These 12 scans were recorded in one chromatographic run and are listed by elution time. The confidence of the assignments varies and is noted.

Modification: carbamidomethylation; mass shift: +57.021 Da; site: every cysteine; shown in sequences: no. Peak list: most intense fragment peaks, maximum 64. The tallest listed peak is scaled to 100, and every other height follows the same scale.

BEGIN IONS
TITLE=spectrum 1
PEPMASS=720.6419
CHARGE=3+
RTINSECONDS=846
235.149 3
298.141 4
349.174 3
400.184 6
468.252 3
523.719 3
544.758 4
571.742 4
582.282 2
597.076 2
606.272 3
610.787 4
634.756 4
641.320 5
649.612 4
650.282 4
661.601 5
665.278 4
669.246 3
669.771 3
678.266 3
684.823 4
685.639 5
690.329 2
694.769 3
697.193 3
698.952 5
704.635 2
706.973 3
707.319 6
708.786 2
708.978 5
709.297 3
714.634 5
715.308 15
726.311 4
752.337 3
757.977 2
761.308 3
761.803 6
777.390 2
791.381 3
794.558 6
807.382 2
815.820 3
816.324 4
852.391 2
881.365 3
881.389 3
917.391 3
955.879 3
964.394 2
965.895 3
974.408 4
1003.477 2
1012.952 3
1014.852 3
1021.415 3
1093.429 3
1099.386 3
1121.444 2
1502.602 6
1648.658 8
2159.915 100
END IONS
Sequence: no reliable match
Observed mass: 2158.904 Da

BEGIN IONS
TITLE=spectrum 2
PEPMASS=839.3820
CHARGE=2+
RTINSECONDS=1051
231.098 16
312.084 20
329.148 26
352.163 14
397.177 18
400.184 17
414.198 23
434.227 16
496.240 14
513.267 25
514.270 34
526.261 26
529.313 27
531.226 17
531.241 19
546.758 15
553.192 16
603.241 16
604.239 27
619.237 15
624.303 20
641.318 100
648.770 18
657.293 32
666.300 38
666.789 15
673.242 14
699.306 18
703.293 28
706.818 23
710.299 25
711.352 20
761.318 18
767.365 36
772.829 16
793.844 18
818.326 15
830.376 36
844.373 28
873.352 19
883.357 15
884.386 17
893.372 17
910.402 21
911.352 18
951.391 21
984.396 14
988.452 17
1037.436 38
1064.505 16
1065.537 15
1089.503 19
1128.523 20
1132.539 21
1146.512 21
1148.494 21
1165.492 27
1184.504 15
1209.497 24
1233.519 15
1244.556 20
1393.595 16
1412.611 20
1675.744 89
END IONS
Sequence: VDNALQSGNSQESVTE (0.75); or none of these (0.25)
Observed mass: 1676.749 Da
Annotated peaks: 641.318 = b6, 1037.436 = y10, 767.365 = b8-H2O, 830.376 = prec-H2O^2, 1165.492 = y11, 329.148 = b3, 513.267 = b5, 414.198 = DNAL internal, 624.303 = b6-NH3, 1412.611 = b14-NH3, 761.318 = y7-H2O, 400.184 = b4, 893.372 = y8, 231.098 = y2-H2O, 496.240 = b5-NH3

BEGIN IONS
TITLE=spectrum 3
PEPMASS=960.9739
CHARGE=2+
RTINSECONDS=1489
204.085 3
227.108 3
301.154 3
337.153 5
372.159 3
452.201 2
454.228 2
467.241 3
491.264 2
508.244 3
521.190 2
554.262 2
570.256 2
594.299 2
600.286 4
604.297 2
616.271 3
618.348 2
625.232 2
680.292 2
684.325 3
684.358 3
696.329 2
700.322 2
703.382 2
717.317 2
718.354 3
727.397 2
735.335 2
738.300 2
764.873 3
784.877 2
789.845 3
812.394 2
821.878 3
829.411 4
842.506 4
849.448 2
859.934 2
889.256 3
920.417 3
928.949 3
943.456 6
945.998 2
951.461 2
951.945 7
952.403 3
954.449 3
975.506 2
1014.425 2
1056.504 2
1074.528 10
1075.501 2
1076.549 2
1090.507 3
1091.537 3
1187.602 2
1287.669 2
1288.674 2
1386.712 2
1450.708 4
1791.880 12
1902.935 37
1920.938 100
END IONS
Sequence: no reliable match
Observed mass: 1919.933 Da

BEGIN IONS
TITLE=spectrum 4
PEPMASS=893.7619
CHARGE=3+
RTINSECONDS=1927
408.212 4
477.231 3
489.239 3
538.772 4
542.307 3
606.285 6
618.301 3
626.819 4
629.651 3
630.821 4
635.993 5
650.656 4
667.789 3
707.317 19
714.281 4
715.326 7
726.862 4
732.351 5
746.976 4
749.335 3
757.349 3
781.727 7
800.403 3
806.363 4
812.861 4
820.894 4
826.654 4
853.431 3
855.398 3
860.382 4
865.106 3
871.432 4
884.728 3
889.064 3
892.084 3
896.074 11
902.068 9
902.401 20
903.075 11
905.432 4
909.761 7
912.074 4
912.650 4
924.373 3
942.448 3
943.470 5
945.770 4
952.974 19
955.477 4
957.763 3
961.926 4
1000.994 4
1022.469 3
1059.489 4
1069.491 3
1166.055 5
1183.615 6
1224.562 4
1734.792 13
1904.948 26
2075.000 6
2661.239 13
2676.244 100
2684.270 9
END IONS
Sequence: VQWKVDN(+0.98)ALQSGNSQESVTEQDSK via the M+1 peak (0.60); or VQWKVDN(+0.98)ALQSGN(+0.98)SQESVTEQDSK (0.05); or none of these (0.35)
Observed mass: 2678.264 Da (M+1 peak)
Annotated peaks for the leading candidate: 707.317 = y6, 606.285 = y5, 1183.615 = b10, 961.926 = y18^2, 626.819 = b11-H2O^2, 860.382 = y16-NH3^2, 871.432 = b7, 1022.469 = y9, 542.307 = b4, 853.431 = b7-H2O, 477.231 = y4, 667.789 = y12-NH3^2

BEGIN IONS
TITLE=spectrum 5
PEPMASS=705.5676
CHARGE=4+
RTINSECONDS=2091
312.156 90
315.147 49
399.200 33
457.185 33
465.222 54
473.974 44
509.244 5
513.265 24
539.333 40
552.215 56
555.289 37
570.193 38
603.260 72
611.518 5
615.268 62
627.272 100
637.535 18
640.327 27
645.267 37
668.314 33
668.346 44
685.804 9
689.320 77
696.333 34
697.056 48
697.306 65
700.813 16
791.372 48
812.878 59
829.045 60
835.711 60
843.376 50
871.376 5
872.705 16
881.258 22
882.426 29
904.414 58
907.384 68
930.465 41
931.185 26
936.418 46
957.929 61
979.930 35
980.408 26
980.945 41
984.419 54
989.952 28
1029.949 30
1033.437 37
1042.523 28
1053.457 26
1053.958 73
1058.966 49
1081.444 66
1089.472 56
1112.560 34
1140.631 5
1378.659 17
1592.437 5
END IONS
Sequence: WQEGNVFSCSVM(+15.99)HEALHN(+0.98)HYTQK (0.50); or WQEGNVFSCSVM(+15.99)HEALHNHYTQ(+0.98)K (0.35); or none of these (0.15)
Observed mass: 2818.241 Da
Annotated peaks for the leading candidate: 697.306 = b6-NH3, 615.268 = b5, 835.711 = y21^3, 812.878 = y13^2, 904.414 = y15-CH4SO^2, 843.376 = b7-H2O, 315.147 = b2, 791.372 = y6, 936.418 = y15^2, 979.930 = y16^2, 1112.560 = y9, 1053.457 = y17^2, 1378.659 = y11, 509.244 = y12^3

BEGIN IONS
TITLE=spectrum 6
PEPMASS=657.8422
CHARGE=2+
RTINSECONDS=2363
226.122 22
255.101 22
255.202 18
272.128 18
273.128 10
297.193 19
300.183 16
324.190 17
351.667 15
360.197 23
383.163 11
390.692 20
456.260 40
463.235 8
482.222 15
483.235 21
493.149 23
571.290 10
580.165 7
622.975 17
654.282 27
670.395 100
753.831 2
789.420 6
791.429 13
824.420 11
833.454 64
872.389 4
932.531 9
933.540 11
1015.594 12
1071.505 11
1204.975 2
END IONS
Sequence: (+27.99)-EPQVYTLPPSR (0.85); or none of these (0.15)
Precursor mass error: +6.3 ppm | Intensity explained: 47% | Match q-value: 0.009 | Observed mass: 1313.670 Da
Annotated peaks: 670.395 = y6, 833.454 = y7, 456.260 = y4, 255.101 = b2, 226.122 = PQ internal, 482.222 = b4, 933.540 = y8 iso1, 383.163 = b3, 932.531 = y8

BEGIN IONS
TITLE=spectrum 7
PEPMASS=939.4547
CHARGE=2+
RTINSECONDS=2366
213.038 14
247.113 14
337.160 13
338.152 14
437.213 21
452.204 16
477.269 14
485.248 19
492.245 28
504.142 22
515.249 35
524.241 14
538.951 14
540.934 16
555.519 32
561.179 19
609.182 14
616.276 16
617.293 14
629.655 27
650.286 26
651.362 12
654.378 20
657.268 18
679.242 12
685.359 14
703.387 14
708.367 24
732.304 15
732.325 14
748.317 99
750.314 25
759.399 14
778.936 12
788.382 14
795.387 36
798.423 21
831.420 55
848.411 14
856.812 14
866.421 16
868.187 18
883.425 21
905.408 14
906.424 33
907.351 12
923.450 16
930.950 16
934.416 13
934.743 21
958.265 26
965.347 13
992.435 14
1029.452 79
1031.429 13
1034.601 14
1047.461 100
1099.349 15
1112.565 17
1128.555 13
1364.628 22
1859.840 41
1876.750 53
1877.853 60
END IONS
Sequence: no reliable match
Observed mass: 1876.895 Da

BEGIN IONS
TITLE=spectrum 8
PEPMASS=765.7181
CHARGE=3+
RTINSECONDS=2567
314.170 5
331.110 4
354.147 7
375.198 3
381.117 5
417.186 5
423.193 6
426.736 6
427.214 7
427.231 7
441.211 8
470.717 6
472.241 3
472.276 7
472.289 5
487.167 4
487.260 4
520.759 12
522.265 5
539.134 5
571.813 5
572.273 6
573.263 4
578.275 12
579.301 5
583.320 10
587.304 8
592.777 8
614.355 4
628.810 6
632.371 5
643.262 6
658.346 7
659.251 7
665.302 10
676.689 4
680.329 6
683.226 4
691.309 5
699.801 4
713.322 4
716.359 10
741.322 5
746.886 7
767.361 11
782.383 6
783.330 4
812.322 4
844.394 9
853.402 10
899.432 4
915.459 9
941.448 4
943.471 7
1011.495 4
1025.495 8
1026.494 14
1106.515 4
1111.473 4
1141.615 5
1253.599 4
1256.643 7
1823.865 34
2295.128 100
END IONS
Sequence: RTPEVTCVVVDVSHEDPEVK (0.99)
Precursor mass error: +4.9 ppm | Intensity explained: 48% | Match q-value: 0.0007 | Observed mass: 2294.132 Da
Annotated peaks: 2295.128 = prec, 1823.865 = b16, 716.359 = y6, 583.320 = b5, 853.402 = y7, 844.394 = b7, 587.304 = y5, 1025.495 = b18^2, 427.214 = y7^2, 1256.643 = b11, 943.471 = b8, 472.276 = y4, 470.717 = y8^2, 628.810 = b11^2, 1141.615 = b10, 314.170 = VVD internal, 1253.599 = y11, 472.241 = b8^2

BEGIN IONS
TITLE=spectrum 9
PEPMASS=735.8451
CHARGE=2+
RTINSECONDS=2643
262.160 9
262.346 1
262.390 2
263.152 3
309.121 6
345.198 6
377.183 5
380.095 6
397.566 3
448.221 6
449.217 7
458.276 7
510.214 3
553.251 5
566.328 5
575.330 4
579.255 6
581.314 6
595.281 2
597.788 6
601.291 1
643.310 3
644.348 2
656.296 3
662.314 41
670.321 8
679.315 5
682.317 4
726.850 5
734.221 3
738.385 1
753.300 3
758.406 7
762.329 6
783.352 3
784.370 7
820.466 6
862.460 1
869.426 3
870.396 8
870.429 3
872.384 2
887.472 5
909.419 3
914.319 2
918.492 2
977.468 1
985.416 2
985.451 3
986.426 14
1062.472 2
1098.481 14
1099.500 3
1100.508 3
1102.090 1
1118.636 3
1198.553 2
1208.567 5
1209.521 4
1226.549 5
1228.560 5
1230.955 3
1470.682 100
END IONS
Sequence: FPQLDSTSFAN(+0.98)SR (0.90)
Precursor mass error: -2.1 ppm | Intensity explained: 50% | Observed mass: 1469.676 Da
Annotated peaks: 1470.682 = prec, 662.314 = y12^2, 870.396 = y8, 670.321 = b6-H2O, 448.221 = y4, 345.198 = a3, 726.850 = prec-H2O^2, 1226.549 = y11, 377.183 = y3, 1208.567 = y11-H2O, 1209.521 = b11, 682.317 = y6, 783.352 = y7, 985.416 = y9, 595.281 = y5, 601.291 = b5

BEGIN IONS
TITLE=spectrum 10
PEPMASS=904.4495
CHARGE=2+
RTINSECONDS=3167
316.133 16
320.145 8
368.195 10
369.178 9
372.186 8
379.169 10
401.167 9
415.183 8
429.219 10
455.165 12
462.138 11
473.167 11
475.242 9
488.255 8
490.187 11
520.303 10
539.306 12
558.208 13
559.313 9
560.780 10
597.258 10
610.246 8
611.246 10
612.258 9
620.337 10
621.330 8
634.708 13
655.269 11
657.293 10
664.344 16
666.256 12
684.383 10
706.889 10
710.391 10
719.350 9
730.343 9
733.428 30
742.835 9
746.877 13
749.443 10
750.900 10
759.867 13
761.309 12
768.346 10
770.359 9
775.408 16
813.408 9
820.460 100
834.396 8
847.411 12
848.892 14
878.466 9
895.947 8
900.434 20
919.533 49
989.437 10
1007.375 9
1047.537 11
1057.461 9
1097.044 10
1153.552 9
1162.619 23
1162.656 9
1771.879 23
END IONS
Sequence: no reliable match
Observed mass: 1806.884 Da

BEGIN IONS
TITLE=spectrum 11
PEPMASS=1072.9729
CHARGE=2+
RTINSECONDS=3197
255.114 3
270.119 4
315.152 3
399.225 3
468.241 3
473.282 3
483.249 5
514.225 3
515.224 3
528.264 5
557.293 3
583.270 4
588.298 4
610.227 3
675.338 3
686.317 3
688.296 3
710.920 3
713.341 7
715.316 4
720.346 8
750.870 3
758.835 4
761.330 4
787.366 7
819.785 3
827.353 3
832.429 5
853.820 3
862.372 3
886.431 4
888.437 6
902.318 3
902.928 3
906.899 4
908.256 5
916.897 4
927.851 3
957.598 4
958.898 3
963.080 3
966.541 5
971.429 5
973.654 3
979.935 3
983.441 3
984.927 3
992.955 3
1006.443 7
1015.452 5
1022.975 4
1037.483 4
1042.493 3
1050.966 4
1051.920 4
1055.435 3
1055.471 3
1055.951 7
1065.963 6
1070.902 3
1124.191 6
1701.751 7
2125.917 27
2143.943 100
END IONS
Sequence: WQEGNVFSCSVMHEALHN (0.65); or none of these (0.35)
Observed mass: 2143.931 Da
Annotated peaks: 720.346 = y6, 1701.751 = y15, 971.429 = y17-NH3^2, 270.119 = y2, 1037.483 = y9, 906.899 = y16-H2O^2, 979.935 = y17^2

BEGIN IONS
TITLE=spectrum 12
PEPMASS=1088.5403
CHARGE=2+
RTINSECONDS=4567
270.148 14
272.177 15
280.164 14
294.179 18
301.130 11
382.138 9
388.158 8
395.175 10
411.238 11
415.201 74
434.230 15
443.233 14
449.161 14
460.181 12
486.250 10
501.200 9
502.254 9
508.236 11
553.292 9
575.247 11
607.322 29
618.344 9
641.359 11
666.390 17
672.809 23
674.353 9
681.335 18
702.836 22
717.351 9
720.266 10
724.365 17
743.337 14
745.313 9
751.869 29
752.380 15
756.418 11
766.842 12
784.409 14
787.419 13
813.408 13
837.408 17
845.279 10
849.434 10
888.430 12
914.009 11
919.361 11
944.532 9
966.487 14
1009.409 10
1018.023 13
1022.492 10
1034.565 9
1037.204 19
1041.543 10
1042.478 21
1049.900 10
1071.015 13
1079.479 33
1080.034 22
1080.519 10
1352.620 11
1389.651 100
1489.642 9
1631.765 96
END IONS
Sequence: DAAHLVNQDDPNVLEIWNL (0.80); or none of these (0.20)
Observed mass: 2175.066 Da
Annotated peaks: 1389.651 = b13, 1631.765 = b15, 415.201 = y3-NH3, 1079.479 = b10, 751.869 = b14^2, 607.322 = b6, 1080.034 = prec-NH3^2, 395.175 = b4, 849.434 = b8, 674.353 = y5

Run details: The digestion used trypsin. Spectra from Q Exactive.